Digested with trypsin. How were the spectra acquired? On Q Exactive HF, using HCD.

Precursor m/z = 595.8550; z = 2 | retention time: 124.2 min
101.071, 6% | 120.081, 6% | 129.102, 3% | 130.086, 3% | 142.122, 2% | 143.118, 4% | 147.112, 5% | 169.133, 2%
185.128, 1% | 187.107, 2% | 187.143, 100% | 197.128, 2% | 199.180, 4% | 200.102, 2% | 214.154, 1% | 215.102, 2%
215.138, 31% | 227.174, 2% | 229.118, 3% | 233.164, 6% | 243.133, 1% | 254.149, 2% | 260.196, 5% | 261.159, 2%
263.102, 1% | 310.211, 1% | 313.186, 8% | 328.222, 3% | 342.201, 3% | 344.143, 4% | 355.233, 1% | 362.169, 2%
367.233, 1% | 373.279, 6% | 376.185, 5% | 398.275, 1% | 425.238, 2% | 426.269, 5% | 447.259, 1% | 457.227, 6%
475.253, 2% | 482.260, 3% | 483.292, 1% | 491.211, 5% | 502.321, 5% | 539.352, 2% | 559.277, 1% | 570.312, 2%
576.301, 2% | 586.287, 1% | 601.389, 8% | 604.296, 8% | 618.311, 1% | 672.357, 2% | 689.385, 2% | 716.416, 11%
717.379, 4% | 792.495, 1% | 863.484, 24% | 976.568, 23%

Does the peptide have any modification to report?
Nope.

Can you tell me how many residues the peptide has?
10 residues.

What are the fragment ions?
147.112 (y1), 260.196 (y2), 373.279 (y3), 502.321 (y4), 601.389 (y5), 716.416 (y6), 863.484 (y7), 976.568 (y8), 215.138 (b2), 328.222 (b3), 689.385 (b6), 129.102 (y1-H2O), 130.086 (y1-NH3), 197.128 (b2-H2O), 310.211 (b3-H2O), 187.143 (a2), 187.107 (int DV-CO), 199.180 (int LL-CO), 215.102 (int DV), 227.174 (int LL), 229.118 (int VE), 233.164 (int LF-CO), 243.133 (int EL), 261.159 (int LF), 263.102 (int FD), 342.201 (int VEL), 344.143 (int DVE), 362.169 (int FDV), 376.185 (int LFD), 457.227 (int DVEL), 475.253 (int LFDV), 491.211 (int FDVE), 120.081 (imm. F)

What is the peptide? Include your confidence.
{"TLLFDVELLK": "99%"}

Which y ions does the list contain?
y1, y2, y3, y4, y5, y6, y7 and y8.

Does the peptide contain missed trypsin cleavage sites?
It has none.